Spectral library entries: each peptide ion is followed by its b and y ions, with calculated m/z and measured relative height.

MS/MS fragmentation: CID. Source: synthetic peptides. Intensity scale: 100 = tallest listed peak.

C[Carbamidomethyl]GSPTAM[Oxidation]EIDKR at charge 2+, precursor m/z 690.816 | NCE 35
[
303.214: 100 y(2)+
305.091: 19 b(3)+
402.144: 8 b(4)+
418.241: 8 y(3)+
503.192: 8 b(5)+
531.325: 15 y(4)+
538.774: 73 y(9)++
574.229: 15 b(6)+
582.290: 27 y(10)++
610.801: 8 y(11)++
660.367: 31 y(5)+
807.403: 15 y(6)+
850.307: 4 b(8)+
878.440: 12 y(7)+
963.391: 12 b(9)+
979.488: 8 y(8)+
1076.541: 31 y(9)+
1078.418: 85 b(10)+
]

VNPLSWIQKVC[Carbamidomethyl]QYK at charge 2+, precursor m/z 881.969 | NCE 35
[
310.176: 3 y(2)+
424.255: 2 b(4)+
438.235: 1 y(3)+
511.287: 1 b(5)+
598.265: 14 y(4)+
626.829: 1 y(9)++
663.355: 1 b(11)++
670.345: 6 y(10)++
697.334: 13 y(5)+
726.887: 3 y(11)++
727.385: 2 b(12)++
775.413: 100 y(12)++
808.916: 6 b(13)++
810.451: 6 b(7)+
825.429: 14 y(6)+
832.435: 11 y(13)++
938.509: 4 b(8)+
953.487: 13 y(7)+
1066.571: 16 y(8)+
1165.673: 10 b(10)+
1252.651: 12 y(9)+
1325.703: 2 b(11)+
1339.683: 15 y(10)+
1452.767: 2 y(11)+
1453.762: 4 b(12)+
1549.820: 3 y(12)+
1616.825: 2 b(13)+
]

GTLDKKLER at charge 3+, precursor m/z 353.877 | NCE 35
[
159.076: 8 b(2)+
175.119: 6 y(1)+
209.126: 4 y(3)++
272.160: 1 b(3)+
273.174: 5 y(4)++
304.162: 6 y(2)+
322.192: 1 b(6)++
337.221: 100 y(5)++
378.734: 3 b(7)++
387.187: 14 b(4)+
394.735: 15 y(6)++
417.246: 11 y(3)+
443.256: 4 b(8)++
451.277: 56 y(7)++
501.801: 1 y(8)++
545.341: 6 y(4)+
]

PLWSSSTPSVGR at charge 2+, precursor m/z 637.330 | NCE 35
[
211.144: 15 b(2)+
232.140: 5 y(2)+
331.209: 2 y(3)+
352.190: 4 y(7)++
397.223: 22 b(3)+
418.241: 5 y(4)+
439.222: 2 y(9)++
484.255: 20 b(4)+
515.294: 76 y(5)+
532.262: 20 y(10)++
571.287: 14 b(5)+
588.804: 5 y(11)++
616.341: 40 y(6)+
658.320: 6 b(6)+
703.373: 68 y(7)+
759.367: 13 b(7)+
790.405: 58 y(8)+
856.420: 2 b(8)+
877.437: 84 y(9)+
1042.520: 3 b(10)+
1063.517: 100 y(10)+
1099.542: 4 b(11)+
1176.601: 5 y(11)+
]

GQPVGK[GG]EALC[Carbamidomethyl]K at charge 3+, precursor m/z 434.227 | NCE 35
[
186.087: 13 b(2)+
405.709: 1 b(7)++
420.228: 3 y(3)+
460.237: 4 y(7)++
491.265: 2 y(4)+
558.298: 100 y(9)++
]

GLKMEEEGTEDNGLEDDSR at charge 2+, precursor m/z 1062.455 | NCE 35
[
377.178: 12 y(3)+
430.248: 8 b(4)+
492.205: 12 y(4)+
559.291: 19 b(5)+
621.247: 19 y(5)+
688.333: 19 b(6)+
734.332: 8 y(6)+
752.335: 4 b(14)++
791.353: 31 y(7)+
817.376: 31 b(7)+
874.398: 12 b(8)+
905.396: 100 y(8)+
913.355: 8 y(16)++
975.445: 12 b(9)+
977.403: 38 y(17)++
1020.423: 38 y(9)+
1104.488: 19 b(10)+
1149.465: 23 y(10)+
1219.515: 62 b(11)+
1250.513: 27 y(11)+
1307.535: 77 y(12)+
1333.558: 12 b(12)+
1436.577: 35 y(13)+
1503.663: 12 b(14)+
1565.620: 38 y(14)+
1632.706: 15 b(15)+
1694.662: 19 y(15)+
1747.733: 15 b(16)+
1825.703: 27 y(16)+
1862.760: 38 b(17)+
]

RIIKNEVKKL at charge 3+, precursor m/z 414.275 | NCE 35
[
132.102: 6 y(1)+
244.184: 6 y(4)++
256.189: 3 b(4)++
260.197: 19 y(2)+
270.192: 6 b(2)+
308.705: 6 y(5)++
313.211: 14 b(5)++
365.727: 42 y(6)++
377.732: 22 b(6)++
383.277: 42 b(3)+
388.292: 17 y(3)+
427.266: 8 b(7)++
429.774: 3 y(7)++
486.316: 6 y(8)++
487.360: 25 y(4)+
491.314: 75 b(8)++
511.371: 61 b(4)+
555.361: 100 b(9)++
616.403: 14 y(5)+
730.446: 8 y(6)+
754.457: 6 b(6)+
853.525: 8 b(7)+
]

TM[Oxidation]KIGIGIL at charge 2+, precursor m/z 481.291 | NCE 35
[
245.186: 5 y(2)+
249.090: 20 b(2)+
302.207: 4 y(3)+
330.691: 1 b(6)++
359.202: 9 b(7)++
377.185: 7 b(3)+
415.292: 16 y(4)+
415.744: 100 b(8)++
430.767: 6 y(8)++
472.313: 67 y(5)+
490.269: 9 b(4)+
547.291: 4 b(5)+
585.397: 10 y(6)+
660.375: 20 b(6)+
713.492: 64 y(7)+
717.396: 23 b(7)+
830.480: 21 b(8)+
860.527: 5 y(8)+
]

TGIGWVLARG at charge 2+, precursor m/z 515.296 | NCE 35
[
159.076: 3 b(2)+
232.140: 9 y(2)+
272.160: 15 b(3)+
303.178: 25 y(3)+
329.182: 13 b(4)+
351.208: 3 y(6)++
379.719: 20 y(7)++
416.262: 44 y(4)+
436.261: 19 y(8)++
464.772: 8 y(9)++
477.780: 91 b(9)++
614.330: 22 b(6)+
701.409: 42 y(6)+
727.414: 11 b(7)+
758.431: 100 y(7)+
798.451: 6 b(8)+
871.515: 7 y(8)+
]

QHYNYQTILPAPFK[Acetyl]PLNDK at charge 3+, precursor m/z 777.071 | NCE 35
[
376.183: 1 y(3)+
452.250: 1 y(7)++
468.204: 4 b(7)++
500.777: 29 y(8)++
524.746: 12 b(8)++
536.295: 1 y(9)++
581.288: 26 b(9)++
584.822: 100 y(10)++
586.320: 16 y(5)+
629.814: 4 b(10)++
641.364: 27 y(11)++
665.333: 21 b(11)++
706.294: 1 b(5)+
713.859: 5 b(12)++
748.430: 5 y(13)++
756.425: 4 y(6)+
834.353: 1 b(6)+
872.446: 21 b(14)++
903.493: 1 y(7)+
920.973: 1 b(15)++
935.401: 4 b(7)+
977.515: 4 b(16)++
1000.546: 33 y(8)+
1032.544: 2 y(17)++
1034.536: 4 b(17)++
1048.485: 19 b(8)+
1071.583: 3 y(9)+
1092.050: 2 b(18)++
1101.073: 3 y(18)++
1161.569: 35 b(9)+
1168.636: 64 y(10)+
1281.720: 4 y(11)+
1329.659: 3 b(11)+
]

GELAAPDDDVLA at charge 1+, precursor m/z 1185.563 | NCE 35
[
442.230: 3 b(5)+
539.282: 2 b(6)+
654.309: 5 b(7)+
744.341: 95 y(7)+
769.336: 8 b(8)+
815.378: 33 y(8)+
884.363: 11 b(9)+
886.415: 8 y(9)+
983.432: 66 b(10)+
999.499: 10 y(10)+
1096.516: 100 b(11)+
]

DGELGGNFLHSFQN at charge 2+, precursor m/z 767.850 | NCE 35
[
261.119: 4 y(2)+
302.098: 8 b(3)+
408.188: 2 y(3)+
415.182: 6 b(4)+
472.204: 4 b(5)+
495.220: 4 y(4)+
503.741: 1 y(8)++
529.225: 3 b(6)+
560.762: 2 y(10)++
564.259: 1 b(11)++
617.304: 14 y(11)++
632.279: 13 y(5)+
637.794: 13 b(12)++
643.268: 3 b(7)+
681.826: 7 y(12)++
701.823: 100 b(13)++
710.336: 20 y(13)++
745.363: 20 y(6)+
790.337: 4 b(8)+
892.431: 10 y(7)+
903.421: 8 b(9)+
1006.474: 5 y(8)+
1040.480: 10 b(10)+
1063.496: 9 y(9)+
1120.517: 23 y(10)+
1127.512: 4 b(11)+
1233.601: 4 y(11)+
1274.580: 21 b(12)+
1402.639: 4 b(13)+
]